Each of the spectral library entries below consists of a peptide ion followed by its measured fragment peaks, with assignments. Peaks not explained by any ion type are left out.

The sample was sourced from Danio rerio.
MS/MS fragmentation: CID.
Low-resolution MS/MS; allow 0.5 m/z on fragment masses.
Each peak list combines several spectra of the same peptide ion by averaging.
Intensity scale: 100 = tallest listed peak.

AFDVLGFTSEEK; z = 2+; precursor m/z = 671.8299
'334.20','12' = b3
'387.20','11' = y3-H2O
'405.20','19' = y3
'406.20','6' = y3 13C
'433.20','14' = b4
'434.20','4' = b4 13C
'474.20','4' = y4-H2O
'492.20','25' = y4
'493.20','8' = y4 13C
'528.20','7' = b5-H2O
'546.20','35' = b5
'547.20','11' = b5 13C
'593.20','24' = y5
'594.20','6' = y5 13C
'603.20','9' = b6
'662.80','25' = precursor-H2O^2
'732.40','5' = b7-H2O
'740.40','22' = y6
'741.40','9' = y6 13C
'750.40','14' = b7
'751.40','7' = b7 13C
'779.40','6' = y7-H2O
'797.40','100' = y7
'798.40','44' = y7 13C
'833.40','8' = b8-H2O
'834.40','5' = b8-H2O 13C
'851.40','13' = b8
'852.40','7' = b8 13C
'892.40','4' = y8-H2O
'910.40','32' = y8
'911.40','16' = y8 13C
'920.40','6' = b9-H2O
'921.40','5' = b9-H2O 13C
'938.40','10' = b9
'939.40','6' = b9 13C
'1049.40','4' = b10-H2O
'1067.40','5' = b10
'1068.60','4' = b10 13C
'1124.60','6' = y10
'1196.60','6' = b11
'1197.60','5' = b11 13C
Estimated confidence: 0.99

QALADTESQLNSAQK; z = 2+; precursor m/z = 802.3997
'296.20','11' = b3-NH3
'438.20','6' = y8^2
'547.20','29' = y5
'583.20','16' = b6-NH3
'660.40','17' = y6
'712.40','6' = b7-NH3
'729.40','5' = b7
'793.40','100' = precursor-H2O^2
'875.40','46' = y8
'876.40','25' = y8 13C
'1004.60','13' = y9
'1040.60','14' = b10-NH3
'1041.40','7' = b10-NH3 13C
'1105.60','21' = y10
'1220.80','27' = y11
'1241.60','9' = b12-NH3
'1258.60','7' = b12
Estimated confidence: 0.99

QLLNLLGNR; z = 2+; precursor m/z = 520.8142
'329.20','3' = y3-NH3
'346.20','21' = y3
'452.40','2' = b4-NH3
'459.40','17' = y4
'460.40','4' = y4 13C
'512.00','100' = precursor-H2O^2
'565.40','23' = b5-NH3
'566.40','10' = b5-NH3 13C
'572.40','5' = y5
'573.40','2' = y5 13C
'678.40','7' = b6-NH3
'679.60','3' = b6-NH3 13C
'686.40','8' = y6
'687.40','3' = y6 13C
'799.60','5' = y7
'800.60','2' = y7 13C
Estimated confidence: 0.99

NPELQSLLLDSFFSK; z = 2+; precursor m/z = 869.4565
'323.20','16' = b3-H2O
'341.20','16' = b3
'381.20','23' = y3
'437.20','15' = b4-NH3
'454.20','19' = b4
'528.20','23' = y4
'565.20','15' = b5-NH3
'582.20','17' = b5
'615.40','48' = y5
'730.40','100' = y6
'731.40','35' = y6 13C
'764.40','22' = b7-H2O
'765.40','24' = b7-NH3
'766.40','14' = b7-NH3 13C
'782.40','32' = b7
'783.40','16' = b7 13C
'812.40','28' = y14^2
'843.40','76' = y7
'844.40','43' = y7 13C
'860.40','59' = precursor-H2O^2
'877.40','15' = b8-H2O
'878.40','24' = b8-NH3
'879.40','17' = b8-NH3 13C
'895.40','31' = b8
'896.40','19' = b8 13C
'956.40','76' = y8
'957.60','44' = y8 13C
'990.60','15' = b9-H2O
'991.60','22' = b9-NH3
'992.40','15' = b9-NH3 13C
'1008.60','38' = b9
'1009.60','27' = b9 13C
'1069.60','30' = y9
'1070.60','21' = y9 13C
'1123.60','23' = b10
'1124.60','18' = b10 13C
'1156.60','47' = y10
'1157.60','34' = y10 13C
'1210.60','20' = b11
'1211.60','16' = b11 13C
'1284.60','22' = y11
'1397.80','27' = y12
'1398.80','23' = y12 13C
Estimated confidence: 0.99